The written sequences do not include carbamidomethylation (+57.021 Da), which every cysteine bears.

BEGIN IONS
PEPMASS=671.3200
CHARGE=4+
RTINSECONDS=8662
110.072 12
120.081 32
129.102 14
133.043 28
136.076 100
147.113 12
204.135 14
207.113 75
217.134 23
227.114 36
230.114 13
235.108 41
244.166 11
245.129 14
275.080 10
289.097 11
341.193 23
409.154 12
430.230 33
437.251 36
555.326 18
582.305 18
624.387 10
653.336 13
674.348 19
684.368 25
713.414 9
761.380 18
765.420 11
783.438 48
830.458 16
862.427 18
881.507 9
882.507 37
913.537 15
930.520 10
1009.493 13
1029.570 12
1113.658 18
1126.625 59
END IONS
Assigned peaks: 110.072 = imm H, 120.081 = imm F, 129.102 = y1-H2O, 133.043 = imm C(cam), 136.076 = imm Y, 147.113 = y1, 204.135 = y2, 207.113 = a2, 217.134 = int PF-CO, 235.108 = b2, 245.129 = int PF, 289.097 = int CQ, 341.193 = y3, 437.251 = y4-NH3, 555.326 = y5, 684.368 = y6, 765.420 = y7-H2O, 783.438 = y7, 882.507 = y8, 1029.570 = y9, 1126.625 = y10
Hits:
#1 YATTGKCELEN[Deamidated]CQPFVVETLHGK (0.55)
#2 YATTGKCELENCQ[Deamidated]PFVVETLHGK (0.30)
#3 other (0.15)
The doubt is over which residue is modified.
Observed mass: 2681.251 Da

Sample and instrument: The biological material was derived from Homo sapiens. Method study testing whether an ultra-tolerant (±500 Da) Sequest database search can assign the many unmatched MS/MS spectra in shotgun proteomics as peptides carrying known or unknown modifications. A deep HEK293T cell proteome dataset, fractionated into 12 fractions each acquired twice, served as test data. Recorded for this sample: strain: HEK293T; material: cells; method: Q Exactive, data-dependent MS/MS. Digested with trypsin. The fragments were produced by HCD.